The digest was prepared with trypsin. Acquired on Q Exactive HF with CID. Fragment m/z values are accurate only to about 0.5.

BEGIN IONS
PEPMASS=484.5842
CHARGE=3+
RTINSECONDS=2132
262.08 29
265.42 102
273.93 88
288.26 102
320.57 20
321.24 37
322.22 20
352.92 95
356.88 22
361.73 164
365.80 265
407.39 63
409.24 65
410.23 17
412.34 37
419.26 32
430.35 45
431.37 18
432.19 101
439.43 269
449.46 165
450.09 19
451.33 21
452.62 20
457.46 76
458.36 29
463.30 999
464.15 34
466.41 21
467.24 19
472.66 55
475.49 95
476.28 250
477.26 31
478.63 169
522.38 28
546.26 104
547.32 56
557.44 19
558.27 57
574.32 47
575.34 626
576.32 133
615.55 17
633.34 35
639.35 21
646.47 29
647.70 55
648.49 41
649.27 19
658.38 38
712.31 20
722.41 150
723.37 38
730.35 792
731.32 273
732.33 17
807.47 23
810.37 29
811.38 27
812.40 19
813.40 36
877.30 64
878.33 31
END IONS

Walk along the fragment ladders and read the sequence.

The precursor's neutral mass is 1450.731 Da, given m/z 484.5842 and charge 3+.

The y-ion series, read from the C-terminus, with a start of 19.018 (water plus a proton):
y2 262.08: +243.06 = a gap that fits D + Q, or E + N, or G + W, or R + S (order open)
y3 409.24: +147.16 = F
y4 546.26: +137.02 = H
y5 633.34: +87.08 = S
y6 730.35: +97.01 = P
y7 877.30: +146.95 = possibly F, or M(+15.99)
Subtract the last y ion from the whole peptide (MH+): 574.44 = a gap that fits N + R, after taking off the terminal +304.21 (order open)

Stepping through the b ions from the N-terminus, beginning from a proton (1.007):
b1 419.26: +418.25 = N with the terminal +304.21
b2 476.28: +57.02 = G
b3 575.34: +99.06 = V
b4 722.41: +147.07 = possibly F, or M(+15.99)

What the steps support is (+304.21)-NGV[gap 147.07]PSHF[gap 243.06]; they leave the rest open.

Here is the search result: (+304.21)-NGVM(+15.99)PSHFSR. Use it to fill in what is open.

147.07: M(+15.99), 147.035 by calculation
243.06: SR, 243.133 by calculation
The whole peptide comes to 1450.731 Da, against 1450.731 measured.

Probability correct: 99%
Interpreted peaks:
* 262.08 = y2
* 273.93 = y4 2+
* 288.26 = b3 2+
* 361.73 = b4 2+
* 365.80 = y6 2+
* 409.24 = y3
* 410.23 = y3 isotope
* 419.26 = b1
* 439.43 = y7 2+
* 476.28 = b2
* 477.26 = b2 isotope
* 478.63 = prec-H2O 3+
* 522.38 = b7 2+
* 546.26 = y4
* 558.27 = b3-NH3
* 575.34 = b3
* 576.32 = b3 isotope
* 633.34 = y5
* 639.35 = b9 2+
* 722.41 = b4
* 723.37 = b4 isotope
* 730.35 = y6
* 731.32 = y6 isotope
* 877.30 = y7
* 878.33 = y7 isotope